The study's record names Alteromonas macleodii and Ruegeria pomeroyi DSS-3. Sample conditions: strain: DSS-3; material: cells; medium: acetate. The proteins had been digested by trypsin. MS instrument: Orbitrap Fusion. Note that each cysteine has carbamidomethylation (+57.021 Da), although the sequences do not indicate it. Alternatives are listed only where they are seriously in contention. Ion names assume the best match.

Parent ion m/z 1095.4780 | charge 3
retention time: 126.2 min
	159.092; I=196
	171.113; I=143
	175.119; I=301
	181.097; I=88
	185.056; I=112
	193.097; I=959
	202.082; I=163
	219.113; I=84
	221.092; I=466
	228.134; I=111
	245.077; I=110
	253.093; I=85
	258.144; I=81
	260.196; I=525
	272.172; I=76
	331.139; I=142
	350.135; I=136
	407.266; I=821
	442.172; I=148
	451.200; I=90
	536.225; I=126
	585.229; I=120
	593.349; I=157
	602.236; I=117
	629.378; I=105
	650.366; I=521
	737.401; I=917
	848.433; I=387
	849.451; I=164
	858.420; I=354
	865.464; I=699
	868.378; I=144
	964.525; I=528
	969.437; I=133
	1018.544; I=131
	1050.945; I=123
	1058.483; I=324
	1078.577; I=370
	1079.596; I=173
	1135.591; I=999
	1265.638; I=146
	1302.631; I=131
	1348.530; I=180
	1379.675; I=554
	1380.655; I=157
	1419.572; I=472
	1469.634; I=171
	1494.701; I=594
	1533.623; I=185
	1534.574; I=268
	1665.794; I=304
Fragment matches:
1135.59  y10
193.10  a2
737.40  y6
407.27  y3
865.46  y7
1494.70  y13
1379.68  y12
964.53  y8
260.20  y2
650.37  y5
1419.57  b12
221.09  b2
848.43  y7-NH3
1078.58  y9
159.09  imm W
1533.62  b13
1348.53  b11
202.08  int. NS
593.35  y4
171.11  int. GL
350.14  b3
536.23  int. PWHD
228.13  int. VQ
245.08  int. DE
253.09  int. HD
219.11  int. FA
258.14  int. SGL
Suggested sequence: GYESDNPWHDFANSGLDDEGNVQSGWFLK
Reliability: very strong, 99%
Theoretical neutral mass: 3283.4119 Da; Mass error: +0.1 ppm; Matched intensity: 72%; From protein: Sulfatase family protein (SPO3593, Q5LMH0); Position in protein: 161-189; Species: Ruegeria pomeroyi; Observed mass: 3283.412 Da; Stretches of unproven order: G1-Y2, S4-F11, S14-L16, D18-E19, L28-K29